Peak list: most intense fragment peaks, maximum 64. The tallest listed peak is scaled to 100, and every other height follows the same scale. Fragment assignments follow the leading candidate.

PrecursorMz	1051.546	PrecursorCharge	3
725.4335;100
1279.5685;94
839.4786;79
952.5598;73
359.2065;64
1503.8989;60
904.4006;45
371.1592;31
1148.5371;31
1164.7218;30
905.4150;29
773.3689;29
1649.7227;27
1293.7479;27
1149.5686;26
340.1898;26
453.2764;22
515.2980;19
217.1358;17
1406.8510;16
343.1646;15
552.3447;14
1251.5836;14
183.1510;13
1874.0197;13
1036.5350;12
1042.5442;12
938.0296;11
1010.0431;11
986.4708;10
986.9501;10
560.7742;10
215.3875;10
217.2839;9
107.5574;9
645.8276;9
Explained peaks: 359.21 y3 +PSR, 515.30 y5 +GV, 725.43 y7 +PL, 839.48 y8 +N, 952.56 y9 +L, 1164.72 y11 +IV, 1293.75 y12 +E, 1406.85 y13 +I, 1503.90 y14 +P, 1874.02 y18, 773.37 b6, 904.40 b7 +M, 1148.54 b9 +PF, 1279.57 b10 +M, 1649.72 b14, 217.14 a2, 1251.58 a10, 340.19 int. PIE, 371.16 int. PDGT, 453.28 int. PIEI, 552.34 int. PIEIV
Putative IDs:
1. IMRQEDMPFMPDGTPIEIVLNPLGVPSR, 0.90
Mods: none; Elemental formula: C139H226N36O41S3; Bonds covered: 13 of 27; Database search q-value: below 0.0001; Protein: DNA-directed RNA polymerase subunit beta (rpoB, A0A8S0VVU2); Species: Acididesulfobacillus acetoxydans; Measured neutral mass: 3151.616 Da

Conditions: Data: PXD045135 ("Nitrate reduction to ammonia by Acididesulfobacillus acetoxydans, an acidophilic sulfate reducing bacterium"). Sample species: Acididesulfobacillus acetoxydans. Sample conditions: strain: DSM 29876; material: cells; medium: anoxic basal medium with glycerol and yeast extract; time: mid-exponential phase; treatment: sulfate as electron acceptor (20 mM sulfate). Enzyme: trypsin. How were the spectra acquired? On Orbitrap Exploris 480, using HCD.